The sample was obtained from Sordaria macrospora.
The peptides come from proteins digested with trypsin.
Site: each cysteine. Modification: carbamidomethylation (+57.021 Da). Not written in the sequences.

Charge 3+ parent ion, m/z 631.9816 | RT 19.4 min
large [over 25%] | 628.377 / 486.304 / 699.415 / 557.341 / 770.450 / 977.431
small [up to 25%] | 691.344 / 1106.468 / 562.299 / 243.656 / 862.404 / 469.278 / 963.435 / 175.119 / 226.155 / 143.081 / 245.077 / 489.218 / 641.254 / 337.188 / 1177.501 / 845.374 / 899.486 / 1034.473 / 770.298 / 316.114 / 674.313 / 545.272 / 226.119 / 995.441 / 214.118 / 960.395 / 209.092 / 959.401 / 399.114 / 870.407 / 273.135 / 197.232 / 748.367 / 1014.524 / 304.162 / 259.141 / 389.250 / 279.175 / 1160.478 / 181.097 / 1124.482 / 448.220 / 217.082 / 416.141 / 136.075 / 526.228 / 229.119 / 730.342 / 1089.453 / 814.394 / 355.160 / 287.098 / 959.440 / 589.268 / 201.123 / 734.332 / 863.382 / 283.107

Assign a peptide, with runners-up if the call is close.
EPKPQEGNDEAAAAPITR (99%)

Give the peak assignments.
- AA internal, 143.081
- y1, 175.119
- b2-H2O, 209.092
- AAA internal, 214.118
- DE-CO internal, 217.082
- PQ internal, 226.119
- PK internal, 226.155
- y4^2, 243.656
- DE internal, 245.077
- y2-NH3, 259.141
- y5^2, 279.175
- GND internal, 287.098
- DEA internal, 316.114
- b3-H2O, 337.188
- PQE internal, 355.160
- y3, 389.250
- EGND internal, 416.141
- y4-NH3, 469.278
- y4, 486.304
- b9-H2O^2, 489.218
- PQEGN internal, 526.228
- y5, 557.341
- b5-H2O, 562.299
- y6, 628.377
- PQEGND internal, 641.254
- b6-H2O, 691.344
- y7, 699.415
- b7-H2O, 748.367
- y8, 770.450
- b8-H2O, 862.404
- b8-NH3, 863.382
- y9, 899.486
- b9-H2O, 977.431
- b9, 995.441
- y10, 1014.524
- b10-H2O, 1106.468
- b10, 1124.482
- b11-H2O, 1177.501

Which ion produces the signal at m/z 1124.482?
The peak at m/z 1124.482 comes from b10, that is, the first 10 residues (EPKPQEGNDE), charge 1+.

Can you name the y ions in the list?
y1, y3, y4, y5, y6, y7, y8, y9 and y10.